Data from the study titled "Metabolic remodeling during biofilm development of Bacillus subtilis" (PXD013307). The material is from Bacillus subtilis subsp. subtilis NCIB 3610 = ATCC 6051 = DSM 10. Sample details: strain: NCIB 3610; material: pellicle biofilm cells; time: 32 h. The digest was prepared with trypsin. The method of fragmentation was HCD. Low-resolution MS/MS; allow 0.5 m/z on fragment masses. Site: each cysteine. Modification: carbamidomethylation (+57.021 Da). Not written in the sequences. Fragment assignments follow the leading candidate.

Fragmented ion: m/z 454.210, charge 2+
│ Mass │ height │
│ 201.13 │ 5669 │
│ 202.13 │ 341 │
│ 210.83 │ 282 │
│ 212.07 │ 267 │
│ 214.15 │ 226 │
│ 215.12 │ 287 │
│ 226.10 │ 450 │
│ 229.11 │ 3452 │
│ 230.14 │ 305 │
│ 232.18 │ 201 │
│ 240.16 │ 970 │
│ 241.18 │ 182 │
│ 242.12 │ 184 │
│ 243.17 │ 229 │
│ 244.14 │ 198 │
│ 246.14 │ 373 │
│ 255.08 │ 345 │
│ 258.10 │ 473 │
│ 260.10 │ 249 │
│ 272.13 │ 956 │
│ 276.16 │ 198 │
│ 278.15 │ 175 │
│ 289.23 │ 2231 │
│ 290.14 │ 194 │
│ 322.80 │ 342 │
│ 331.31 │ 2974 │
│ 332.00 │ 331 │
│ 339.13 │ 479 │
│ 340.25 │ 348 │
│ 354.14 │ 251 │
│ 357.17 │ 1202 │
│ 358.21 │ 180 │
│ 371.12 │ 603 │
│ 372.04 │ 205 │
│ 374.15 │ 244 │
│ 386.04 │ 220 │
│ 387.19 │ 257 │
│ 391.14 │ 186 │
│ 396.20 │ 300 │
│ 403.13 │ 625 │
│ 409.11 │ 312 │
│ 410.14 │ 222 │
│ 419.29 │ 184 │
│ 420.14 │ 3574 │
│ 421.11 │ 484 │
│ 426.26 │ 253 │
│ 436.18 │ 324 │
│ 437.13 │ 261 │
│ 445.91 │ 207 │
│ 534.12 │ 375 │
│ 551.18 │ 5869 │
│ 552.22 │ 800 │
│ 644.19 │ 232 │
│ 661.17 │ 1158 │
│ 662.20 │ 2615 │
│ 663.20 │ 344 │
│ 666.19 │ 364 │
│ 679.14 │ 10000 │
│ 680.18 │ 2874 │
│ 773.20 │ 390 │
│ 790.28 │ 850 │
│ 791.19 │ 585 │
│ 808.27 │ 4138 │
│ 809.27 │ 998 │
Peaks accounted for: 289.23 (y2), 420.14 (y3), 551.18 (y4), 679.14 (y5), 808.27 (y6), 229.11 (b2), 357.17 (b3), 272.13 (y2-NH3), 403.13 (y3-NH3), 534.12 (y4-NH3), 662.20 (y5-NH3), 790.28 (y6-H2O), 339.13 (b3-H2O), 201.13 (a2), 358.21 (b3 M+1), 421.11 (y3 M+1), 552.22 (y4 M+1), 663.20 (y5-NH3 M+1), 680.18 (y5 M+1), 809.27 (y6 M+1)
Possible sequences:
#1 VEQMMNR (0.99)
PTMs: none; Chemical formula: C35H62N12O12S2; Theoretical neutral mass: 906.4052 Da; Matched intensity: 74%; Backbone bonds with an ion: 5 of 6; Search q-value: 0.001